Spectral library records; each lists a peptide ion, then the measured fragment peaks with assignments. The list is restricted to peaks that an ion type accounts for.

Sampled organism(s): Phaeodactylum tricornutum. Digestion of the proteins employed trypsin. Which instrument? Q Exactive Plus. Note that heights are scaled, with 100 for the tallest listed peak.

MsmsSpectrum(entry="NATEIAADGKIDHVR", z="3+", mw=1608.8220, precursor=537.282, mz=[175.118, 158.092, 541.286, 411.242, 597.827, 660.315, 1081.577, 591.297, 639.353, 824.473, 662.346], RelativeIntensity=[100, 57, 43, 38, 22, 21, 20, 19, 17, 16, 16], label=["y1", "a2", "y10^2+", "y3", "y11^2+", "b13-NH3^2+", "y10", "b12-H2O^2+", "y5", "y7", "y12^2+"])
Match confidence: near certain, 99%

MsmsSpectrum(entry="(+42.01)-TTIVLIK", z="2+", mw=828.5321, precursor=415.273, mz=[74.061, 86.097, 147.112, 472.348, 260.196, 130.086, 129.102, 116.071, 144.065, 314.206, 84.081, 373.279, 227.102, 326.243, 427.292, 585.433, 72.081, 686.480, 358.196], RelativeIntensity=[100, 75, 50, 36, 32, 25, 25, 22, 20, 18, 17, 16, 13, 10, 8, 8, 7, 6, 6], label=["imm T", "imm L/I", "y1", "y4", "y2", "y1-NH3", "y1-H2O", "a1", "b1", "int TIV", "imm K-NH3", "y3", "b2-H2O", "int IVL", "int TIVL", "y5", "imm V", "y6", "b3"])
Match confidence: near certain, 99%

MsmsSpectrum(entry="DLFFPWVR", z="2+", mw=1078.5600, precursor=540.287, mz=[120.081, 201.123, 557.319, 229.118, 704.387, 851.454, 86.097, 175.119, 279.163, 267.150, 284.139, 376.186, 460.266, 383.207, 274.187, 233.164, 295.143, 88.040, 159.092, 261.158, 431.205, 687.362, 256.143], RelativeIntensity=[100, 95, 75, 39, 36, 35, 33, 20, 20, 13, 10, 5, 5, 5, 2, 2, 2, 2, 2, 2, 2, 2, 1], label=["imm F", "a2", "y4", "b2", "y5", "y6", "imm L/I", "y1", "y4^2+", "int FF-CO", "int PW", "b3", "y3", "int PWV", "y2", "int LF-CO", "int FF", "a1", "imm W", "int LF", "int FPW", "y5-NH3", "int PW-CO"])
Match confidence: near certain, 99%